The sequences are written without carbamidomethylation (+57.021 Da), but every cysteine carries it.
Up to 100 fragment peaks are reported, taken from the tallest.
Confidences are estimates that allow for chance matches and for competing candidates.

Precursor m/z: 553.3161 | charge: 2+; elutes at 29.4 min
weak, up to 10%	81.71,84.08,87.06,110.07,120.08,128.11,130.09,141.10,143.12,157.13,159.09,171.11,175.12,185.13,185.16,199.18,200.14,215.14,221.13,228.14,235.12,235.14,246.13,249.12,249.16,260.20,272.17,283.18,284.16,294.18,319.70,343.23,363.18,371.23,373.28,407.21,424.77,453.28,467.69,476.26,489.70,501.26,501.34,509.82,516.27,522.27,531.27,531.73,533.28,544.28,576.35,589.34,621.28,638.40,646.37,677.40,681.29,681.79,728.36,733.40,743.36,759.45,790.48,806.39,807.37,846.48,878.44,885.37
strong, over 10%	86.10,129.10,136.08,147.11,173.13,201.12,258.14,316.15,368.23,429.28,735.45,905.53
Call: SIDITFPGKK (prob. 98%)
Chemical formula: C51H84N12O15
Theoretical neutral mass: 1104.6179 Da
Error: -0.2 ppm
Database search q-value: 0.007
Taxon: Psylliodes chrysocephalus
Observed mass: 1104.618 Da
Peak annotations: 147.11 -> y1, 429.28 -> y4, 576.35 -> y5, 677.40 -> y6, 790.48 -> y7, 201.12 -> b2, 316.15 -> b3, 129.10 -> y1-H2O, 130.09 -> y1-NH3, 173.13 -> a2, 283.18 -> int. PGK, 84.08 -> imm K-NH3, 86.10 -> imm L/I, 120.08 -> imm F

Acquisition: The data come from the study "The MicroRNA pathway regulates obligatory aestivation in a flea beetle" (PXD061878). Taxonomy: Psylliodes chrysocephalus. Sample details: material: whole body, adult females (pool of 4). The proteins underwent trypsin digestion. These are HCD spectra acquired on Q Exactive.